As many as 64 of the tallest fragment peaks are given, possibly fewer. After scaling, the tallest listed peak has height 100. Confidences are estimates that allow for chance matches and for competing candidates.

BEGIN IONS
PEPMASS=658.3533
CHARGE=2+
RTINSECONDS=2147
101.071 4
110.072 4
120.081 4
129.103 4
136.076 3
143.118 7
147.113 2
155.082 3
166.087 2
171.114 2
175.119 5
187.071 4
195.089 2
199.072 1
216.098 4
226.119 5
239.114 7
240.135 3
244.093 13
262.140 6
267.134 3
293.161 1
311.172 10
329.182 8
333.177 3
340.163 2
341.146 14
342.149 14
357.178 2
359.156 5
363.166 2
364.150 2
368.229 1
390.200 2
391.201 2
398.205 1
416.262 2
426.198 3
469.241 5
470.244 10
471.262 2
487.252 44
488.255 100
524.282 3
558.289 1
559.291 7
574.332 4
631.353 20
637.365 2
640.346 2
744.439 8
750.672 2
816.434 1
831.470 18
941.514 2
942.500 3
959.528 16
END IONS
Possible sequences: {"ADGIQSLGGTGALR": "99%"}
Modified residues: none
Elemental formula: C54H94N18O20
Bonds covered: 9 of 13
Measured neutral mass: 1314.692 Da
Peaks accounted for:
imm(Q) 101.071
y1 175.119
b2 187.071
a3 216.098
b3 244.093
a4 329.182
b4 357.178
y4 416.262
y10-H2O^2+ 471.262
y6 574.332
y7 631.353
y8 744.439
y9 831.470
y10-H2O 941.514
y10-NH3 942.500
y10 959.528

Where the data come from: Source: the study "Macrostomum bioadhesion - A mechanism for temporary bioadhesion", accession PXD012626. The origin of the sample is Macrostomum lignano. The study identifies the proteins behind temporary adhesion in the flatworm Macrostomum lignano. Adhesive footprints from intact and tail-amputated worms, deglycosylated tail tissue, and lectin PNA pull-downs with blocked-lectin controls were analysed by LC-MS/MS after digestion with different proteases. Sample details: strain: DV1; material: tail tissue; extract: deglycosylated. Proteolysis: trypsin. Fragmentation: HCD; instrument: Q Exactive.